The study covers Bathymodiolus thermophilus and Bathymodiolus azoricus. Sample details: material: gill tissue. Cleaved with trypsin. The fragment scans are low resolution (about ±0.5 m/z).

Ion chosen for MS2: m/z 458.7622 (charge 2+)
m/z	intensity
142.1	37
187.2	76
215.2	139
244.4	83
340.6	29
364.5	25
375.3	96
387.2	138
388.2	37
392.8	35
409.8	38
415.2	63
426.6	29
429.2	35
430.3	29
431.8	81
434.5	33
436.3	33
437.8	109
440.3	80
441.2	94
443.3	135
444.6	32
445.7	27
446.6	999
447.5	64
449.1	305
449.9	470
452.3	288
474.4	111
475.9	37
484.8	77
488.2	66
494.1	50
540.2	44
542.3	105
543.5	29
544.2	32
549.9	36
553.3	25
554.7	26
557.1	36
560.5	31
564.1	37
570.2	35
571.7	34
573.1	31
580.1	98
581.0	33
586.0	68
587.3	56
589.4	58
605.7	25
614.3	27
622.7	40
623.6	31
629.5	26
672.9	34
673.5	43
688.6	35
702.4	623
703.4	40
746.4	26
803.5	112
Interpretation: ITDIVMPK
Posterior probability: 99%
Modified residues: none
Elemental formula: C41H73N9O12S
Monoisotopic mass: 915.5099 Da
Explained intensity: 35%
Cleavages seen: 5 of 7
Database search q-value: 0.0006
Precursor neutral mass: 915.510 Da
Residues the ladder does not order: D3-I4, P7-K8
Identified fragments: 244.4 [y_2], 375.3 [y_3], 474.4 [y_4], 702.4 [y_6], 803.5 [y_7], 215.2 [b_2], 443.3 [b_4], 542.3 [b_5], 673.5 [b_6], 187.2 [a_2], 449.9 [prec-H2O 2+], 543.5 [b_5 isotope], 703.4 [y_6 isotope]